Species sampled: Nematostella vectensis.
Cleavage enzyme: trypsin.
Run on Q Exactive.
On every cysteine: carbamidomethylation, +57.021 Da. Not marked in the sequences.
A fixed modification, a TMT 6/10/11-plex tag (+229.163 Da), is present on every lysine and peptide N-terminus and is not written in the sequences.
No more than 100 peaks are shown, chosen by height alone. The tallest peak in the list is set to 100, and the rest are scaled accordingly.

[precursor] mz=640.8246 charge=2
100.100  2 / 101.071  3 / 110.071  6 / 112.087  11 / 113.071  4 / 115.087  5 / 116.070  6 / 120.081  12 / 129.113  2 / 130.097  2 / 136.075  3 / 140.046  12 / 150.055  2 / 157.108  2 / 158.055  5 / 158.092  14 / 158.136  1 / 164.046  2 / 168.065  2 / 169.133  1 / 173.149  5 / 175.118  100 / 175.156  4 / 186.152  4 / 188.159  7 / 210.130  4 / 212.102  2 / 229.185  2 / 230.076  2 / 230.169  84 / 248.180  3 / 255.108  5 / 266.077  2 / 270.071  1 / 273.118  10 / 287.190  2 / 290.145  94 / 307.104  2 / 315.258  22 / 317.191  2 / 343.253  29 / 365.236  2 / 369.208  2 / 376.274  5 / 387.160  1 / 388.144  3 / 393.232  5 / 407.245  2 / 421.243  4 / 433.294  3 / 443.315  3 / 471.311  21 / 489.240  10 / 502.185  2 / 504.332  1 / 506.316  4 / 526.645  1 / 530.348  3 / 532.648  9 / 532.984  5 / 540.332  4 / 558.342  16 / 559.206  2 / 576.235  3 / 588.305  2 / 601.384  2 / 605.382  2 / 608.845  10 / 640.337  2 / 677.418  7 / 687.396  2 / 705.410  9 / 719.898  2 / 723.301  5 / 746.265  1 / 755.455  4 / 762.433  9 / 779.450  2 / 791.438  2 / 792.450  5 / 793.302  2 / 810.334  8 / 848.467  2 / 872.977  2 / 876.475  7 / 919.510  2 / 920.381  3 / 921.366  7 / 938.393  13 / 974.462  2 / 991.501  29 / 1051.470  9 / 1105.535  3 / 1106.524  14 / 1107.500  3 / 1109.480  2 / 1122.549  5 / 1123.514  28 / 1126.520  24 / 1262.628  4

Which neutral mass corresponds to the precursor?
1279.635 Da, calculated as (m/z − 1.00728) × 2.

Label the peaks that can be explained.
y1 +R 175.118 | y2 +D 290.145 | y5 +GND 576.235 | y6 +F 723.301 | y7 +S 810.334 | y8 +Q 938.393 | b1 +I 343.253 | b2 +Q 471.311 | b3 +S 558.342 | b4 +F 705.410 | b5 +G 762.433 | b6 +N 876.475 | b7 +D 991.501 | b8 +D 1106.524 | y1-H2O 157.108 | y1-NH3 158.092 | y2-NH3 273.118 | y3-H2O 387.160 | y3-NH3 388.144 | y4-NH3 502.185 | y5-NH3 559.206 | y7-NH3 793.302 | y8-H2O 920.381 | y8-NH3 921.366 | b3-H2O 540.332 | b4-H2O 687.396 | a1 315.258 | a2 443.315 | a3 530.348 | a4 677.418 | internal ND 230.076 | immonium Q 101.071 | immonium R-NH3 112.087 | immonium F 120.081 | immonium R 129.113 | whole tag 230.169

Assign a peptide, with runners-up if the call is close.
IQSFGNDDR [99%]

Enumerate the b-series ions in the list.
b1, b2, b3, b4, b5, b6, b7 and b8.

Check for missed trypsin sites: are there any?
No missed cleavages.